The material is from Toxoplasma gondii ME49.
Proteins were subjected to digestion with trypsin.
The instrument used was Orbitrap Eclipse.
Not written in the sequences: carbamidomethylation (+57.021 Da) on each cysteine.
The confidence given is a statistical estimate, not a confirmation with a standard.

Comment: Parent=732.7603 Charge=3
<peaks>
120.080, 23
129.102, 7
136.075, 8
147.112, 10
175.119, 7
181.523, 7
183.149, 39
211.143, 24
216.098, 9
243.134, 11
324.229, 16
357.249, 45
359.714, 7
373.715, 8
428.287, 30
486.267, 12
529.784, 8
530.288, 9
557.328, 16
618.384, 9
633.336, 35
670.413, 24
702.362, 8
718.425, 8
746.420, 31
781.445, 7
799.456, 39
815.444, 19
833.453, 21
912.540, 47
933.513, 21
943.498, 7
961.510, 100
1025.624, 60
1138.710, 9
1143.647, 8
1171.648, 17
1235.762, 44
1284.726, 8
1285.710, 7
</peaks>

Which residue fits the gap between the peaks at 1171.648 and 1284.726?
Gap 113.078: leucine or isoleucine (L/I), residue mass 113.084.

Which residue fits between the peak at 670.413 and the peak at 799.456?
The residue matching the gap of 129.043 is glutamate (E), residue mass 129.043.

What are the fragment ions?
147.112 -> y1, 357.249 -> y3, 428.287 -> y4, 557.328 -> y5, 670.413 -> y6, 799.456 -> y7, 912.540 -> y8, 1025.624 -> y9, 1138.710 -> y10, 1235.762 -> y11, 618.384 -> y11^2, 486.267 -> b4, 633.336 -> b5, 746.420 -> b6, 373.715 -> b6^2, 833.453 -> b7, 961.510 -> b8, 529.784 -> b9^2, 1171.648 -> b10, 1284.726 -> b11, 129.102 -> y1-H2O, 781.445 -> y7-H2O, 815.444 -> b7-H2O, 943.498 -> b8-H2O, 718.425 -> a6, 933.513 -> a8, 1143.647 -> a10, 183.149 -> PI-CO internal, 211.143 -> PI internal, 216.098 -> SQ internal, 243.134 -> EI internal, 324.229 -> PIL internal, 120.080 -> Imm-F, 530.288 -> b9^2 13C

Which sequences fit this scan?
SREIFISQPILLELEAPIK (confidence 99%)